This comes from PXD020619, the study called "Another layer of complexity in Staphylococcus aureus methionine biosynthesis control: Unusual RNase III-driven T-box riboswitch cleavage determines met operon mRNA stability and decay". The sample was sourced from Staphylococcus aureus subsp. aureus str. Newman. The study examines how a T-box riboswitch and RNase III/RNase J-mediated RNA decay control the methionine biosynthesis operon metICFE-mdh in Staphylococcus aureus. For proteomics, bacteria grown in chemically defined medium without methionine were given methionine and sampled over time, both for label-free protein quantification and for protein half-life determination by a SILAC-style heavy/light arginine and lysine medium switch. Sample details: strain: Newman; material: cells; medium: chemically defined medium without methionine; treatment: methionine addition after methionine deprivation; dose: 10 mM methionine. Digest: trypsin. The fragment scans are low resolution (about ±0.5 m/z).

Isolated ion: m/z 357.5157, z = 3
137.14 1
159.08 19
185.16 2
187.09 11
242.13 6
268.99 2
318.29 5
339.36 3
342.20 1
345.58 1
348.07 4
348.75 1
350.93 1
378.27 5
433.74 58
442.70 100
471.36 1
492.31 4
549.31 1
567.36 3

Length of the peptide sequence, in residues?
Its length is 9 residues.

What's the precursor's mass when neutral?
M = (m/z − 1.00728) × 3 = 1069.525 Da.

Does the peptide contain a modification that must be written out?
Yes, this peptide carries a heavy SILAC label on K5 and a heavy SILAC label on K9.

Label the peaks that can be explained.
| m/z | ion |
|---|---|
| 318.29 | y2 |
| 378.27 | y6²⁺ |
| 442.70 | y7²⁺ |
| 492.31 | y8²⁺ |
| 187.09 | b2 |
| 567.36 | b5 |
| 433.74 | y7-H2O²⁺ |
| 159.08 | a2 |

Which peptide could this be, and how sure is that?
  SVEDK[Label:13C(6)15N(2)]GEYK[Label:13C(6)15N(2)] | firm, 99%

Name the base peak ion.
At m/z 442.70: y7²⁺, corresponding to the last 7 residues (EDKGEYK), charge 2+.

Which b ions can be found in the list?
b2 and b5.